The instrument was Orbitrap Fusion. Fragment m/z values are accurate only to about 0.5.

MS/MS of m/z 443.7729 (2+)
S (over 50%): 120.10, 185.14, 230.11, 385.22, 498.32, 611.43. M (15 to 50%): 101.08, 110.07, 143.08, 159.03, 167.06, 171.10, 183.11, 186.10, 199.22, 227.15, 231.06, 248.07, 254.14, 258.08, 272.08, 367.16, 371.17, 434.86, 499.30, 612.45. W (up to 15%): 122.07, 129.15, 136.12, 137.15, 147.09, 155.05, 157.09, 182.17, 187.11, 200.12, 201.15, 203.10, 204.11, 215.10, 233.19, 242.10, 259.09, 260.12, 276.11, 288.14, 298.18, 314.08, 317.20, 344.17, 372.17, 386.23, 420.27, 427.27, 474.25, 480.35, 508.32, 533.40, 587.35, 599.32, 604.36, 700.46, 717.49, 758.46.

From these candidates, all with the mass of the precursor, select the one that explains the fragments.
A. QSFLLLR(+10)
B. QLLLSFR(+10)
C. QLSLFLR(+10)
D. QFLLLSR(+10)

Final answer: D, QFLLLSR(+10). Matches among the b and y ions: 3 for A, 3 for B, 4 for C and 7 for D.

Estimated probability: 0.99
Ions assigned:
101.08	a1
120.10	imm F
185.14	y1
248.07	a2
254.14	y2-H2O
258.08	b2-H2O
272.08	y2
276.11	b2
371.17	b3-H2O
385.22	y3
386.23	y3 isotope
434.86	precursor-H2O^2+
480.35	y4-H2O
498.32	y4
499.30	y4 isotope
611.43	y5
612.45	y5 isotope
758.46	y6